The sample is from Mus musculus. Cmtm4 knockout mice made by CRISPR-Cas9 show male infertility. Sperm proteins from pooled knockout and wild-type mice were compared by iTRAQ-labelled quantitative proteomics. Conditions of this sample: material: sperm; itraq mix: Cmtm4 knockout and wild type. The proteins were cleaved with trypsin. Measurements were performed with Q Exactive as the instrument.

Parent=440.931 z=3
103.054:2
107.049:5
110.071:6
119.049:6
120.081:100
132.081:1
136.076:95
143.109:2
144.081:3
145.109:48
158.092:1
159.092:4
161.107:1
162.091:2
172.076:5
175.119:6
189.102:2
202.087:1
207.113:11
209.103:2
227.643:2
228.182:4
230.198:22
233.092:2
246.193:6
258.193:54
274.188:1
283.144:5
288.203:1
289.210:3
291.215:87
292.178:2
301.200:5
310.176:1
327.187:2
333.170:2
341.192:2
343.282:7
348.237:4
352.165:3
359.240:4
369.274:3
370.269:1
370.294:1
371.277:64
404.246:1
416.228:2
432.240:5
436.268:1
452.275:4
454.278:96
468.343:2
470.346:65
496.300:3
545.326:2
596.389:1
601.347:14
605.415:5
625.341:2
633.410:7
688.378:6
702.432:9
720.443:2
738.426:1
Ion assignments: 291.215 (y1 +K[iTRAQ4plex]), 454.278 (y2 +Y), 227.643 (y2++), 601.347 (y3 +F), 688.378 (y4 +S), 258.193 (b1 +[iTRAQ4plex]-L), 371.277 (b2 +L), 470.346 (b3 +V), 633.410 (b4 +Y), 720.443 (b5 +S), 274.188 (y1-NH3), 436.268 (y2-H2O), 702.432 (b5-H2O), 230.198 (a1), 343.282 (a2), 605.415 (a4), 120.081 (imm(F)), 136.076 (imm(Y)), 145.109 (whole tag)
Putative IDs: {"[iTRAQ4plex]-LLVYSFYK[iTRAQ4plex]": "very high, 99%"}
Modifications: an iTRAQ 4-plex tag on the N-terminus and an iTRAQ 4-plex tag on K8 | Elemental formula: C61[13C]6H101N11[15N]2O14 | Monoisotopic mass: 1319.7733 Da | Share of listed intensity explained: 84% | Backbone bonds with an ion: 7 of 7 | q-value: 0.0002 | Protein match: Diazepam-binding inhibitor-like 5 (Dbil5, O09035) | Precursor neutral mass: 1319.771 Da